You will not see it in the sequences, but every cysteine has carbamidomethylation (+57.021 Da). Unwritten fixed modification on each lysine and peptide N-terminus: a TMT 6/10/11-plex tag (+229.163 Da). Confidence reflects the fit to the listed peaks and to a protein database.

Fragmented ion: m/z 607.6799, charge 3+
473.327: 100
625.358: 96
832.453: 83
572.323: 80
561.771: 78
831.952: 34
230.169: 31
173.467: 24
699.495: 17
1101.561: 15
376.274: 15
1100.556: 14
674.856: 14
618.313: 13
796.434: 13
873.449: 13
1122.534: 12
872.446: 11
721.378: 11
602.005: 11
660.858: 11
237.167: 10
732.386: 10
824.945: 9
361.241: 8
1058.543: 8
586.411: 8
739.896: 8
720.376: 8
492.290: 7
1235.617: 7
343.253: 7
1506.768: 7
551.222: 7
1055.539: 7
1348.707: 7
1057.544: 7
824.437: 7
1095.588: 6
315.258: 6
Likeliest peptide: LNDWNIDLIPK plus a sodium ion in place of a proton (+21.982 Da), site not determined, probability 90%
Observed mass: 1820.018 Da
Ions assigned: y2 at 473.327, y8^2 at 625.358, b3 at 572.323, whole tag at 230.169, y4 at 699.495, y1 at 376.274, b7 at 1122.534, b5 at 872.446, precursor-NH3^3 at 602.005, y2^2 at 237.167, y3 at 586.411, y10^2 at 739.896, b8 at 1235.617, b1 at 343.253, WNID[+21.9819] internal at 551.222, b9 at 1348.707, a1 at 315.258

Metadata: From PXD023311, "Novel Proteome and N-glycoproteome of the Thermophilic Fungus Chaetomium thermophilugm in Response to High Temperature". The biological material was derived from Thermochaetoides thermophila. The sample: strain: CGMCC 3.17990; material: mycelium; medium: CCM medium; time: 3 days growth; temperature: 30, 50 and 55 °C mixed in one TMT set; fraction: 11. The proteins had been digested by trypsin. The measurements used Q Exactive Plus as the mass spectrometer and HCD for fragmentation.